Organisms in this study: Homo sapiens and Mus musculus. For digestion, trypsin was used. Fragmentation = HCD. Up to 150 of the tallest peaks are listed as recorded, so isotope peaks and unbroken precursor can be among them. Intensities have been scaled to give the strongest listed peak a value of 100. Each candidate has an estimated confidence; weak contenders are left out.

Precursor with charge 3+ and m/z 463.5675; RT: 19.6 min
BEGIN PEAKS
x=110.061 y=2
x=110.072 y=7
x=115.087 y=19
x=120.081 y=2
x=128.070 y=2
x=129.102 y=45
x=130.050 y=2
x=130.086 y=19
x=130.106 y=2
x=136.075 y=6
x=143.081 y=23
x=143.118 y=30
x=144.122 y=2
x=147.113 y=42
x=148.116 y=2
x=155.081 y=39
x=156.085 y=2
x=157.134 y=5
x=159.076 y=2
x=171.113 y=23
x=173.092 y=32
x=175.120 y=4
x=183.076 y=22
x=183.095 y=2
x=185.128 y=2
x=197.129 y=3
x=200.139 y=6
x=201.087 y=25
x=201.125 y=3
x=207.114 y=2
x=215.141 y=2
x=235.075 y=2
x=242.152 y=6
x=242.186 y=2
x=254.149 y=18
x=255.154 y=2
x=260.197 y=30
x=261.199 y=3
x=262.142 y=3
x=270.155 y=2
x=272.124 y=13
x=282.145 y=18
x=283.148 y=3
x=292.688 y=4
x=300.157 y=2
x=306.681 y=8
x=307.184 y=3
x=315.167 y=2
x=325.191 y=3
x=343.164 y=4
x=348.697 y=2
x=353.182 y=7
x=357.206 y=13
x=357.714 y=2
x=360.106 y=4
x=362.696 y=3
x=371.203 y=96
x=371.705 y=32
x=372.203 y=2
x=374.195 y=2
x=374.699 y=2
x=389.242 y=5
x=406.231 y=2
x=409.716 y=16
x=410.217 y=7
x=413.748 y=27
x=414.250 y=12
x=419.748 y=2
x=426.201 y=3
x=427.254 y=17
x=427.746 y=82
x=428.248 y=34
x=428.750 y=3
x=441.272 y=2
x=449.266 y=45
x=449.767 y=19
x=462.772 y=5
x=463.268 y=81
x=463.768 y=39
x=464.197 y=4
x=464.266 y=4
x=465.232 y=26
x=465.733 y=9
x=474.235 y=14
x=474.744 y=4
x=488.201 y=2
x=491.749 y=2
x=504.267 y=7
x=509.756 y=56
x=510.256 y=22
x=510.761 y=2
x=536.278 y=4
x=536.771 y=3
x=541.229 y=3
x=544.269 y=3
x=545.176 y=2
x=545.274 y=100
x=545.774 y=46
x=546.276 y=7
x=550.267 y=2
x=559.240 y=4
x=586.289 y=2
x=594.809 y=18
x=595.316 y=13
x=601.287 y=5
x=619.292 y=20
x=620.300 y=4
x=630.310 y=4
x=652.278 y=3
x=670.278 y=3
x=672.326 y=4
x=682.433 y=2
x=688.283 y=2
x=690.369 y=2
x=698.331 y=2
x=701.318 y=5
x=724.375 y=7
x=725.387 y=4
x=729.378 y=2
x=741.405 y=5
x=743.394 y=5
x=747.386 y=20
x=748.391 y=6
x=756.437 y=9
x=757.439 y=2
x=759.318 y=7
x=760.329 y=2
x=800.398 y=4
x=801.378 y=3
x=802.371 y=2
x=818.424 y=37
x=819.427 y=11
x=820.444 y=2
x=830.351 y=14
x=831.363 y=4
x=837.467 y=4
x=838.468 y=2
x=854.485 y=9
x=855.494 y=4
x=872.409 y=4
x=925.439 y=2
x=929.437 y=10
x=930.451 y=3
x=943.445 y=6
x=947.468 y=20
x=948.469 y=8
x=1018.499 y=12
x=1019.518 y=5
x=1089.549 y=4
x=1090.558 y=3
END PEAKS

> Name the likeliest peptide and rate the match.
EAVAAEAKDDELK
Confidence in the match: 99%

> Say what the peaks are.
545.274 is y10++ | 509.756 is y9++ | 545.774 is y10++ 13C | 129.102 is y1-H2O | 147.113 is y1 | 818.424 is y7 | 173.092 is a2 | 143.118 is int(AV-CO) | 260.197 is y2 | 465.232 is y8-H2O++ | 201.087 is b2 | 143.081 is int(AA) | 171.113 is int(AV) | 183.076 is b2-H2O | 510.256 is y9++ 13C | 947.468 is y8 | 619.292 is y5 | 747.386 is y6 | 130.086 is y1-NH3 | 115.087 is int(AA-CO) | 282.145 is b3-H2O | 594.809 is y11++ | 409.716 is y7++ | 474.235 is y8++ | 272.124 is int(AAE) | 595.316 is y11++ 13C | 1018.499 is y9 | 819.427 is y7 13C | 465.733 is y8-H2O++ 13C | 948.469 is y8 13C | 546.276 is y10++ 13C2 | 353.182 is b4-H2O | 504.267 is y4 | 410.217 is y7++ 13C | 748.391 is y6 13C | 200.139 is int(AK) | 389.242 is y3 | 601.287 is y5-H2O | 343.164 is int(AAEA) | 1089.549 is y10 | 360.106 is int(DDE) | 620.300 is y5 13C | 283.148 is b3-H2O 13C | 1090.558 is y10 13C | 261.199 is y2 13C | 510.761 is y9++ 13C2 | 488.201 is int(KDDE) | 144.122 is int(AV-CO) 13C | 374.195 is y6++ | 148.116 is y1 13C | 300.157 is b3 | 315.167 is int(AKD) | 729.378 is y6-H2O | 130.106 is y1-H2O 13C | 242.186 is y2-H2O